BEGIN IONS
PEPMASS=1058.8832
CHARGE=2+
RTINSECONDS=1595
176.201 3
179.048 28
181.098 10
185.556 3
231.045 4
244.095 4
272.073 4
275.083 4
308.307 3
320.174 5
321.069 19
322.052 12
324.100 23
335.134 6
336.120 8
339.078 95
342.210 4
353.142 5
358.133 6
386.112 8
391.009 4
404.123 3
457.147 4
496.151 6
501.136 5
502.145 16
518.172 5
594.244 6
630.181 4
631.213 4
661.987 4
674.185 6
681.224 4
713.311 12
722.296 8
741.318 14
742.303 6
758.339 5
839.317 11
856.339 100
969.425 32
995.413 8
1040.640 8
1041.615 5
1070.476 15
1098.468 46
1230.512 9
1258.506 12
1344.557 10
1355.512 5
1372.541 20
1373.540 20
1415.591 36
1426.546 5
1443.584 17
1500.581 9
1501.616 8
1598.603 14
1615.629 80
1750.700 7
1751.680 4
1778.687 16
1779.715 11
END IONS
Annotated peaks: 179.05 (y1), 339.08 (y2), 502.15 (y3), 674.19 (y5), 320.17 (b2), 594.24 (b4), 741.32 (b5), 856.34 (b6), 969.43 (b7), 1098.47 (b8), 1258.51 (b9), 1372.54 (b10), 1443.58 (b11), 722.30 (b11^2), 1500.58 (b12), 1615.63 (b13), 1778.69 (b14), 321.07 (y2-H2O), 839.32 (b6-NH3), 1355.51 (b10-NH3), 1426.55 (b11-NH3), 1598.60 (b13-NH3), 1070.48 (a8), 1415.59 (a11), 1750.70 (a14), 244.10 (int(AGD)), 275.08 (int(C(+57.02)N)), 324.10 (int(YC(+57.02))), 336.12 (int(GDY)), 358.13 (int(NAGD)), 386.11 (int(EC(+57.02)N-H2O)), 404.12 (int(EC(+57.02)N)), 496.15 (int(GDYC(+57.02))), 1373.54 (b10+i)
ID: RYC(+57.02)NFDIEC(+57.02)NAGDYC(+57.02)C(+57.02)
Conf.: 0.99
Could also be: none in contention
Mods: carbamidomethylation on C3, carbamidomethylation on C9, carbamidomethylation on C15 and carbamidomethylation on C16
Molecular formula: C85H121N25O31S4
Monoisotopic mass: 2115.7543 Da
Precursor error: -1.2 ppm
Share of listed intensity explained: 80%
Cleavages seen: 13 of 15
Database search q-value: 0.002
Observed mass: 2115.752 Da
Residues whose order the peaks leave open: R1-Y2, C3-N4

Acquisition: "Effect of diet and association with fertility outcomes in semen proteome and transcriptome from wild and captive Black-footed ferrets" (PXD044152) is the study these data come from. Organism of origin: Mustela nigripes. Conditions of this sample: material: semen (pooled by diet group); method: C18 nanoLC 60 min, Orbitrap Exploris 480, data-dependent acquisition. Digested with trypsin.